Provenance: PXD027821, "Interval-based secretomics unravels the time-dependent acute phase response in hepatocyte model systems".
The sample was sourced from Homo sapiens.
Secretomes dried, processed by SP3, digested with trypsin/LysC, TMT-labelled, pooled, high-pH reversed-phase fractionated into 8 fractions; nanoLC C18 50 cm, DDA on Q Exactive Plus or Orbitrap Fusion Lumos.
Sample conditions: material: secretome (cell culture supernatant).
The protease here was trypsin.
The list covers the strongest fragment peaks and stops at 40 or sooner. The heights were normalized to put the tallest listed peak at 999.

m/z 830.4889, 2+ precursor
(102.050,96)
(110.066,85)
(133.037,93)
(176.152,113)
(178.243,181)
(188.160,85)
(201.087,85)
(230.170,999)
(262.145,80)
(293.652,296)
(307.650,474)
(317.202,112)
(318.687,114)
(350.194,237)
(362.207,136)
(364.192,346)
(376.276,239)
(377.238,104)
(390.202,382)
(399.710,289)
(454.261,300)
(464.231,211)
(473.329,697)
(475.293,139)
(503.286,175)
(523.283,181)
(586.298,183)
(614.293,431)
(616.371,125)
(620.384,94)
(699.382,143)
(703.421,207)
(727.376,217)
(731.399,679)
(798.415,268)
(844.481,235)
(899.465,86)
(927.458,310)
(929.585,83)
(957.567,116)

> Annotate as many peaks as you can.
ion	m/z
y1 +K(tmt)	376.276
y2 +P	473.329
y4 +TE	703.421
y6 +IL	929.585
b1 +(tmt)-C(cam)	390.202
b2 +I	503.286
b3 +I	616.371
b4 +D	731.399
b5 +I	844.481
b6 +L	957.567
a1	362.207
a2	475.293
tag ion	230.170

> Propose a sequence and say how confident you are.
{"(tmt)-C(cam)IIDILTEPK(tmt)": "almost certain"}

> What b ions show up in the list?
b1, b2, b3, b4, b5 and b6.

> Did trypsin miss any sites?
Zero missed sites.

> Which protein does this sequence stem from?
Furin (FURIN, P09958), residues 450 to 459.

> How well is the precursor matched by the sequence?
Taking 830.4914 as the calculated m/z, the error equals -3.0 ppm.